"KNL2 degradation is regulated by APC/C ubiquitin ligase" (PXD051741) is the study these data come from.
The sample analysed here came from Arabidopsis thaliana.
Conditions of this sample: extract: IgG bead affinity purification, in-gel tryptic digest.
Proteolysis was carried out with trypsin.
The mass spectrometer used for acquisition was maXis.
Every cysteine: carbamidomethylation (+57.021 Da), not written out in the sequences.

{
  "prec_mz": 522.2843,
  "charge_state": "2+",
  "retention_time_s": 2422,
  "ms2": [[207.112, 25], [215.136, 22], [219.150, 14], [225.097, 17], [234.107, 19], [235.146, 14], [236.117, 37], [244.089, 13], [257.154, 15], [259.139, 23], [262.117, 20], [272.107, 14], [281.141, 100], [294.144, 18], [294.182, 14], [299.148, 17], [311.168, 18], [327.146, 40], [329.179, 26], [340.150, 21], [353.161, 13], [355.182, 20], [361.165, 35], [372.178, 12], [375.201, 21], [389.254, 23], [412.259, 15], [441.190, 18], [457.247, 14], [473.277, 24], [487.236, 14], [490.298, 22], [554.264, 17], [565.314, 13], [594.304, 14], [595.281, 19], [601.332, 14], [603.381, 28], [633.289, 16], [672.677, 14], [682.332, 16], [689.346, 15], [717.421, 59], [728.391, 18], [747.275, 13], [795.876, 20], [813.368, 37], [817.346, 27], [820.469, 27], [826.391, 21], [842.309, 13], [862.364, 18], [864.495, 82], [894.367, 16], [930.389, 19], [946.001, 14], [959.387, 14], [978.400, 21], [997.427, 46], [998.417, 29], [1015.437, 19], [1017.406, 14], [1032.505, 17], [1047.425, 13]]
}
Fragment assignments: 389.254 = y3 +LTR; 490.298 = y4 +T; 603.381 = y5 +I; 717.421 = y6 +N; 864.495 = y7 +F; 327.146 = b2 +(+42.01)-HF; 441.190 = b3 +N; 554.264 = b4 +I; 259.139 = y2-NH3; 473.277 = y4-NH3; 299.148 = a2; 329.179 = NIT internal; 375.201 = FNI internal
Call: (+42.01)-HFNITLTR
Assignment confidence: 80%
Observed mass: 1042.554 Da